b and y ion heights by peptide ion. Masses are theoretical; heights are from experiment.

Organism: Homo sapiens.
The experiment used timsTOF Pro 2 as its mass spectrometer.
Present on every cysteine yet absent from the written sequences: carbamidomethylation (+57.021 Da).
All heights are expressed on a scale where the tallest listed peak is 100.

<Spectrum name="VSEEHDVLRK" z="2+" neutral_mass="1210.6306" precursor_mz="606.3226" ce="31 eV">
<ions>
  <ion MZ="445.193" abundance="83" assignment="b4"/>
  <ion MZ="630.393" abundance="50" assignment="y5"/>
  <ion MZ="767.452" abundance="85" assignment="y6"/>
  <ion MZ="896.495" abundance="92" assignment="y7"/>
  <ion MZ="909.431" abundance="100" assignment="b8"/>
</ions>
</Spectrum>

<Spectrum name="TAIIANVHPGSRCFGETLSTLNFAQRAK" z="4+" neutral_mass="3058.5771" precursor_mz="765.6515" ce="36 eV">
<ions>
  <ion MZ="286.176" abundance="100" assignment="b3"/>
  <ion MZ="287.177" abundance="51" assignment="y5²⁺"/>
  <ion MZ="399.260" abundance="56" assignment="b4"/>
  <ion MZ="417.733" abundance="58" assignment="y7²⁺"/>
  <ion MZ="459.264" abundance="20" assignment="b9²⁺"/>
  <ion MZ="470.297" abundance="34" assignment="b5"/>
  <ion MZ="474.275" abundance="74" assignment="y8²⁺"/>
  <ion MZ="502.310" abundance="65" assignment="y4"/>
  <ion MZ="573.347" abundance="55" assignment="y5"/>
  <ion MZ="584.340" abundance="73" assignment="b6"/>
  <ion MZ="683.409" abundance="47" assignment="b7"/>
  <ion MZ="720.415" abundance="60" assignment="y6"/>
  <ion MZ="820.468" abundance="45" assignment="b8"/>
  <ion MZ="834.458" abundance="52" assignment="y7"/>
  <ion MZ="855.923" abundance="28" assignment="b16²⁺"/>
  <ion MZ="947.542" abundance="31" assignment="y8"/>
  <ion MZ="1043.529" abundance="36" assignment="y18²⁺"/>
  <ion MZ="1048.590" abundance="35" assignment="y9"/>
  <ion MZ="1113.570" abundance="53" assignment="b21²⁺"/>
  <ion MZ="1120.566" abundance="37" assignment="y20²⁺"/>
  <ion MZ="1135.622" abundance="16" assignment="y10"/>
  <ion MZ="1170.592" abundance="42" assignment="b22²⁺"/>
  <ion MZ="1189.095" abundance="28" assignment="y21²⁺"/>
  <ion MZ="1248.706" abundance="25" assignment="y11"/>
</ions>
</Spectrum>

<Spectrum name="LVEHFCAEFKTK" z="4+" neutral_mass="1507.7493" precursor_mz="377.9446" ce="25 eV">
<ions>
  <ion MZ="248.160" abundance="100" assignment="y2"/>
  <ion MZ="342.202" abundance="51" assignment="b3"/>
  <ion MZ="376.255" abundance="95" assignment="y3"/>
  <ion MZ="523.324" abundance="53" assignment="y4"/>
  <ion MZ="567.258" abundance="86" assignment="b9²⁺"/>
  <ion MZ="584.284" abundance="72" assignment="y9²⁺"/>
  <ion MZ="652.366" abundance="69" assignment="y5"/>
  <ion MZ="723.404" abundance="42" assignment="y6"/>
  <ion MZ="883.434" abundance="27" assignment="y7"/>
</ions>
</Spectrum>

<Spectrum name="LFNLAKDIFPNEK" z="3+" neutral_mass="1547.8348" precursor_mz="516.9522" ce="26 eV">
<ions>
  <ion MZ="375.203" abundance="32" assignment="b3"/>
  <ion MZ="390.198" abundance="38" assignment="y3"/>
  <ion MZ="487.251" abundance="100" assignment="y4"/>
  <ion MZ="531.285" abundance="71" assignment="y9²⁺"/>
  <ion MZ="587.827" abundance="83" assignment="y10²⁺"/>
  <ion MZ="634.320" abundance="50" assignment="y5"/>
  <ion MZ="644.848" abundance="81" assignment="y11²⁺"/>
  <ion MZ="718.383" abundance="94" assignment="y12²⁺"/>
  <ion MZ="802.446" abundance="72" assignment="b7"/>
  <ion MZ="862.430" abundance="36" assignment="y7"/>
  <ion MZ="915.530" abundance="60" assignment="b8"/>
  <ion MZ="990.525" abundance="32" assignment="y8"/>
  <ion MZ="1061.563" abundance="32" assignment="y9"/>
  <ion MZ="1062.598" abundance="10" assignment="b9"/>
</ions>
</Spectrum>

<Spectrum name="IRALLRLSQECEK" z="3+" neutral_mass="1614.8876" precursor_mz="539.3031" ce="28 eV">
<ions>
  <ion MZ="362.253" abundance="51" assignment="b6²⁺"/>
  <ion MZ="436.186" abundance="25" assignment="y3"/>
  <ion MZ="454.314" abundance="33" assignment="b4"/>
  <ion MZ="526.340" abundance="42" assignment="b9²⁺"/>
  <ion MZ="567.398" abundance="35" assignment="b5"/>
  <ion MZ="590.862" abundance="43" assignment="b10²⁺"/>
  <ion MZ="638.340" abundance="60" assignment="y10²⁺"/>
  <ion MZ="670.877" abundance="33" assignment="b11²⁺"/>
  <ion MZ="673.858" abundance="43" assignment="y11²⁺"/>
  <ion MZ="693.287" abundance="32" assignment="y5"/>
  <ion MZ="735.398" abundance="100" assignment="b12²⁺"/>
  <ion MZ="780.319" abundance="35" assignment="y6"/>
  <ion MZ="1162.589" abundance="25" assignment="y9"/>
</ions>
</Spectrum>

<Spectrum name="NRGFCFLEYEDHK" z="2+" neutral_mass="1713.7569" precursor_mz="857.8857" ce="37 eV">
<ions>
  <ion MZ="284.172" abundance="51" assignment="y2"/>
  <ion MZ="399.199" abundance="70" assignment="y3"/>
  <ion MZ="528.241" abundance="100" assignment="y4"/>
  <ion MZ="691.305" abundance="15" assignment="y5"/>
  <ion MZ="895.424" abundance="31" assignment="b7"/>
  <ion MZ="1240.530" abundance="38" assignment="y9"/>
  <ion MZ="1316.573" abundance="7" assignment="b10"/>
  <ion MZ="1431.600" abundance="66" assignment="b11"/>
</ions>
</Spectrum>

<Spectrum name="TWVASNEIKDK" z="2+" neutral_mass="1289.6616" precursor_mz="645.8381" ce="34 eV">
<ions>
  <ion MZ="262.140" abundance="27" assignment="y2"/>
  <ion MZ="288.134" abundance="69" assignment="b2"/>
  <ion MZ="387.203" abundance="26" assignment="b3"/>
  <ion MZ="390.235" abundance="35" assignment="y3"/>
  <ion MZ="458.240" abundance="20" assignment="b4"/>
  <ion MZ="503.319" abundance="23" assignment="y4"/>
  <ion MZ="545.272" abundance="19" assignment="b5"/>
  <ion MZ="632.361" abundance="23" assignment="y5"/>
  <ion MZ="746.404" abundance="20" assignment="y6"/>
  <ion MZ="833.436" abundance="38" assignment="y7"/>
  <ion MZ="901.441" abundance="15" assignment="b8"/>
  <ion MZ="904.473" abundance="40" assignment="y8"/>
  <ion MZ="1003.542" abundance="100" assignment="y9"/>
  <ion MZ="1144.563" abundance="19" assignment="b10"/>
  <ion MZ="1189.621" abundance="2" assignment="y10"/>
</ions>
</Spectrum>

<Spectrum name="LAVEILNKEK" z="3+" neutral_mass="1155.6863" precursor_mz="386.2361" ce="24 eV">
<ions>
  <ion MZ="316.192" abundance="100" assignment="y5²⁺"/>
  <ion MZ="372.734" abundance="77" assignment="y6²⁺"/>
  <ion MZ="404.250" abundance="33" assignment="y3"/>
  <ion MZ="437.256" abundance="73" assignment="y7²⁺"/>
  <ion MZ="486.790" abundance="57" assignment="y8²⁺"/>
  <ion MZ="518.293" abundance="38" assignment="y4"/>
  <ion MZ="522.308" abundance="45" assignment="y9²⁺"/>
  <ion MZ="526.324" abundance="57" assignment="b5"/>
  <ion MZ="631.377" abundance="69" assignment="y5"/>
  <ion MZ="744.461" abundance="30" assignment="y6"/>
  <ion MZ="873.504" abundance="47" assignment="y7"/>
</ions>
</Spectrum>

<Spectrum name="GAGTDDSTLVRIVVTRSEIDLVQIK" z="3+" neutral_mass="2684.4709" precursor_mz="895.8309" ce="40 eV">
<ions>
  <ion MZ="260.197" abundance="48" assignment="y2"/>
  <ion MZ="287.135" abundance="52" assignment="b4"/>
  <ion MZ="487.324" abundance="11" assignment="y4"/>
  <ion MZ="600.408" abundance="33" assignment="y5"/>
  <ion MZ="705.269" abundance="28" assignment="b8"/>
  <ion MZ="828.519" abundance="48" assignment="y7"/>
  <ion MZ="1043.542" abundance="100" assignment="b20²⁺"/>
  <ion MZ="1085.152" abundance="26" assignment="y19²⁺"/>
  <ion MZ="1149.619" abundance="55" assignment="b22²⁺"/>
  <ion MZ="1213.648" abundance="4" assignment="b23²⁺"/>
  <ion MZ="1270.190" abundance="27" assignment="b24²⁺"/>
  <ion MZ="1285.675" abundance="33" assignment="b13"/>
</ions>
</Spectrum>